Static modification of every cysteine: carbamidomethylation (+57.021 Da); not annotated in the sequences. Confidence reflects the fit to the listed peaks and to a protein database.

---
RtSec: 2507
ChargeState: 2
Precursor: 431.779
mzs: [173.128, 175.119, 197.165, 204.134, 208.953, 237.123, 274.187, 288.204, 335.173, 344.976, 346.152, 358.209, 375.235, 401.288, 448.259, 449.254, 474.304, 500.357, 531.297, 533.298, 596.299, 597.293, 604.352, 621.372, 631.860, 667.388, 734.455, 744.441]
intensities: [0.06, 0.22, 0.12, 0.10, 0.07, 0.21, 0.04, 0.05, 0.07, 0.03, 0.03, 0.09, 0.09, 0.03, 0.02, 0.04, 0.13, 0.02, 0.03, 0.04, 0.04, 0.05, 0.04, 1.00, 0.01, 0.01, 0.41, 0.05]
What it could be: {"KIFVSLR": "almost certain"}
Mods: none
Elemental formula: C41H71N11O9
Monoisotopic mass: 861.5436 Da
Source protein: Complement C4 (LOC106573398, A0ABM3EVL7)
Residues: 817-823
Observed mass: 861.543 Da
Ion assignments:
y1	175.119
y2	288.204
y3-NH3	358.209
y3	375.235
y4	474.304
y5-NH3	604.352
y5	621.372
y6	734.455

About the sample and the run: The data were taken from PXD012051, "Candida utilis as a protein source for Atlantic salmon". In terms of species, the sample is from Salmo salar. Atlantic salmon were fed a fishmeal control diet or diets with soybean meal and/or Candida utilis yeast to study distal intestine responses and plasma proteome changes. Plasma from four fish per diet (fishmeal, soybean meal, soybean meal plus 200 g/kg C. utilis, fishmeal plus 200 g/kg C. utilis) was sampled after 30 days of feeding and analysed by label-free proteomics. The sample: material: blood plasma. Enzymatic digestion was performed using trypsin. The data come from Q Exactive.